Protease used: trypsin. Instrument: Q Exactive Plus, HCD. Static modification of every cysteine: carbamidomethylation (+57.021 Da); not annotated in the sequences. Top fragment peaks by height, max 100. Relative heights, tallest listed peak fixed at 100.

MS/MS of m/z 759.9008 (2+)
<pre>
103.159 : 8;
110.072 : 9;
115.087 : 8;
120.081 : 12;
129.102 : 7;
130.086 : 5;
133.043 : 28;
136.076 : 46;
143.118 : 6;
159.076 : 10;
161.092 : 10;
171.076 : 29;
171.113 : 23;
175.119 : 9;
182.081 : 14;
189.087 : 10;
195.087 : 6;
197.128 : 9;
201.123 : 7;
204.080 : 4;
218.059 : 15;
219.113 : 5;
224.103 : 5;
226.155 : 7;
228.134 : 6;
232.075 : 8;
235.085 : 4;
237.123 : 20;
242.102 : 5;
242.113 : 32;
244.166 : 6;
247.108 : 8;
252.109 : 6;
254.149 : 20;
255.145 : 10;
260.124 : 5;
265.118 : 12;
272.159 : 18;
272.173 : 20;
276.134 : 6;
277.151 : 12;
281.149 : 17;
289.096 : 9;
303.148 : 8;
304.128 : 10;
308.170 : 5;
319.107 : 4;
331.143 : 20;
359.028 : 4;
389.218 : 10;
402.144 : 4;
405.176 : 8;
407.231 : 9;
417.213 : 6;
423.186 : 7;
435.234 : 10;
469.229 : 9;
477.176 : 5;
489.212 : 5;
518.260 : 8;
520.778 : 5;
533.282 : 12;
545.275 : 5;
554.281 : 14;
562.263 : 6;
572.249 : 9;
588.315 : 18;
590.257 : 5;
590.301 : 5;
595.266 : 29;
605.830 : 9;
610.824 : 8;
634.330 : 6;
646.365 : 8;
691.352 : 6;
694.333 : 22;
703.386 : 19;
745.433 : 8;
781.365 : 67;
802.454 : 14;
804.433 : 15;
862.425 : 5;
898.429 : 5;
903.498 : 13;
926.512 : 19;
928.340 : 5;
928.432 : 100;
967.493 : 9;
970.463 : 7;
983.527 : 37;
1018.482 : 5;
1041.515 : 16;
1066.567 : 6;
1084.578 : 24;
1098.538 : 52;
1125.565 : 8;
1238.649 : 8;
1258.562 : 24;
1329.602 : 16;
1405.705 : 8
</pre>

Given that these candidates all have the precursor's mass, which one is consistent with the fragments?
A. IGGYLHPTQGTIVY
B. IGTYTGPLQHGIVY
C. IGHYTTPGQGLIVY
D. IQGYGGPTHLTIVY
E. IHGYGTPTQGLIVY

The answer is B, IGTYTGPLQHGIVY. Count the b and y ions that match: 8 for A, 11 for B, 7 for C, 7 for D and 6 for E.

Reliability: very high
Assignments:
y1 182.081
y2 281.149
y5 588.315
y8 926.512
y9 983.527
y10 1084.578
y13 1405.705
b2 171.113
b3 272.159
b11 1125.565
b12 1238.649
y10-H2O 1066.567
b3-H2O 254.149
b4-H2O 417.213
b5-H2O 518.260
b11-H2O++ 554.281
b12-H2O++ 610.824
a2 143.118
a3 244.166
int(HGI) 308.170
int(GTYT) 423.186
int(PLQHG) 533.282
int(PLQHGI) 646.365
Imm-H 110.072
Imm-Y 136.076